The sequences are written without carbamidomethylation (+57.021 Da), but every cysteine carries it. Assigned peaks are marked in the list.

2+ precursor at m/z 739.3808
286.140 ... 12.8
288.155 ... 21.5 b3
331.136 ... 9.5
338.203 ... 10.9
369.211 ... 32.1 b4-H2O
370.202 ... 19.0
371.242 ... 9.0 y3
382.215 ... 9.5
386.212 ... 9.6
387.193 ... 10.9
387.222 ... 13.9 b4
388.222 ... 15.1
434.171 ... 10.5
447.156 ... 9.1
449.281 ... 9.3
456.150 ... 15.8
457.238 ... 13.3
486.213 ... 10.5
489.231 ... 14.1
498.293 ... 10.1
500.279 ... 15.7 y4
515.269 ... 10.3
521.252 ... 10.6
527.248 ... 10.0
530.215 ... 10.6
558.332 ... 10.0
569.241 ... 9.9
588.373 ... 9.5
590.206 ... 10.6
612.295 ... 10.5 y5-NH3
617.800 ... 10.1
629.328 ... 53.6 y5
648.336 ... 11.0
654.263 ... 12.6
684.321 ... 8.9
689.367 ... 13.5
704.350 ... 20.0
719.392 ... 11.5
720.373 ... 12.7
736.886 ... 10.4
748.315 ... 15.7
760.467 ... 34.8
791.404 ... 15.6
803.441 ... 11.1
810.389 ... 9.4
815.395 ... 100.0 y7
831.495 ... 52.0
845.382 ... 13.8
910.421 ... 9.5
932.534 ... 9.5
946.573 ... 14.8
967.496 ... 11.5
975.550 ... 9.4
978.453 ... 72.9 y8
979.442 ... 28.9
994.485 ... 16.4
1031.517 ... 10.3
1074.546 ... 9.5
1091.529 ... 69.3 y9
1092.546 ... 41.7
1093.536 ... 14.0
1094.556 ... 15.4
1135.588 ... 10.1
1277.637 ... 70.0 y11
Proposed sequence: SISVLYGEEEVPR
Posterior probability: 99%
Modifications: none; Chemical formula: C65H104N16O23; From protein: Filamin-A (Flna, Q8BTM8); Organism: Mus musculus; Measured neutral mass: 1476.747 Da; Order not shown by the fragments: S1-I2, G7-E8, V11-R13

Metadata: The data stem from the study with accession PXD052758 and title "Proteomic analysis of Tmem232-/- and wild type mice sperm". Sample organism: Mus musculus. Recorded for this sample: material: sperm from caudal epididymis; time: 8 weeks old; multiplexed genotypes: Tmem232 knockout and wild type. Proteolysis: trypsin. Spectrometer: timsTOF Pro. Fragment peaks have been charge-reduced to 1+ wherever their charge could be determined.